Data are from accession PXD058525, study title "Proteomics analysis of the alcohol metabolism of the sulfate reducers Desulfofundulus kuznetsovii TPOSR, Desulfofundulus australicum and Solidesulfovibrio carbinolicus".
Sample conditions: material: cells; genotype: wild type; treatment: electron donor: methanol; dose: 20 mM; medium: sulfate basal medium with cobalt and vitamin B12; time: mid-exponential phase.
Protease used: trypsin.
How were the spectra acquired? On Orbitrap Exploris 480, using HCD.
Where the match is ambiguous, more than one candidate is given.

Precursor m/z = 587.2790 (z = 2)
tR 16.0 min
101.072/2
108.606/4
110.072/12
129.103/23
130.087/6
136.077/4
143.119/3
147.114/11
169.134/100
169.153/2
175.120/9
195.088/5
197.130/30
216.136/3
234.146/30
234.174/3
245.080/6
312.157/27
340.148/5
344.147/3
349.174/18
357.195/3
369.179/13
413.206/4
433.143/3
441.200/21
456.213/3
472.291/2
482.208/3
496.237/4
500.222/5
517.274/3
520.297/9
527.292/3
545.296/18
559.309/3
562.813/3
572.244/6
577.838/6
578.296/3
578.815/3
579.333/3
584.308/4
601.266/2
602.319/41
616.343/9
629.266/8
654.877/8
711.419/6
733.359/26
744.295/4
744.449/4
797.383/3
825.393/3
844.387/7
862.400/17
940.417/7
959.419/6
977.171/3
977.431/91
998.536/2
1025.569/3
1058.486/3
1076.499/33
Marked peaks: {"y1-H2O": 129.103, "y1-NH3": 130.087, "y1": 147.114, "a2": 169.134, "b2": 197.130, "y2-H2O": 216.136, "y2": 234.146, "DE internal": 245.080, "b3": 312.157, "VDE internal": 344.147, "y3": 349.174, "GPVD internal": 369.179, "a4": 413.206, "DEMG internal": 433.143, "b4": 441.200, "y5": 545.296, "b5": 572.244, "y6-H2O": 584.308, "a6": 601.266, "y6": 602.319, "b6": 629.266, "y7": 733.359, "b8": 825.393, "y8-H2O": 844.387, "y8": 862.400, "b9": 940.417, "y9-H2O": 959.419, "y9": 977.431, "y10-H2O": 1058.486, "y10": 1076.499}
Sequence: PVDEMGPVDSK (confident, 99%)
Modifications: none | Molecular formula: C49H80N12O19S | Monoisotopic mass: 1172.5383 Da | Precursor error: +4.3 ppm | Bonds covered: 9 of 10 | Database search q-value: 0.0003 | Protein match: ATP synthase subunit beta (atpD, A0A4P6I4U9) | Measured neutral mass: 1172.543 Da | Order not shown by the fragments: P7-V8